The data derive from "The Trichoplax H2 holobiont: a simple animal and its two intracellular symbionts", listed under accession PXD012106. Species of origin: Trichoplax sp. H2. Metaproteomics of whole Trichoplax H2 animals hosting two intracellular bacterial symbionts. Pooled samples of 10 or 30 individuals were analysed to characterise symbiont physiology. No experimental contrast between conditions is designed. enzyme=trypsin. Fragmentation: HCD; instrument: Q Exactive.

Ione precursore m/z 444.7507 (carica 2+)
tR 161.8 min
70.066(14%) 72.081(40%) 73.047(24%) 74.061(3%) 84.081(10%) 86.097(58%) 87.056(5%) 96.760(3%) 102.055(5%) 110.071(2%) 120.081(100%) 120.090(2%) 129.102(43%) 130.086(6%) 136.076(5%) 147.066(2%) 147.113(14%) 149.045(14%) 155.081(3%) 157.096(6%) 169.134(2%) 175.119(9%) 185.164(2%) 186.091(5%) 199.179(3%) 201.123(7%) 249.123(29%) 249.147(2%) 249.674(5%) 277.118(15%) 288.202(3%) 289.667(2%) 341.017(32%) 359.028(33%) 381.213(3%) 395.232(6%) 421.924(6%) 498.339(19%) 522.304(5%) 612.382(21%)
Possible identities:
#1 FENPLLR - 90%
Elemental formula: C41H65N11O11 | Monoisotopic mass: 887.4865 Da | Precursor error: +0.4 ppm | Bonds covered: 4 of 6 | Protein: Peroxisomal bifunctional enzyme (TRIADDRAFT_63801, B3RQJ3) | Measured neutral mass: 887.487 Da | Residues whose order the peaks leave open: F1-E2, P4-L5
Fragment matches:
| m/z | ion |
|---|---|
| 120.08 | F immonium |
| 86.10 | L/I immonium |
| 249.12 | a2 |
| 612.38 | y5 |
| 498.34 | y4 |
| 277.12 | b2 |
| 70.07 | P immonium |
| 175.12 | y1 |
| 102.06 | E immonium |
| 87.06 | N immonium |
| 249.67 | y4 2+ |
| 288.20 | y2 |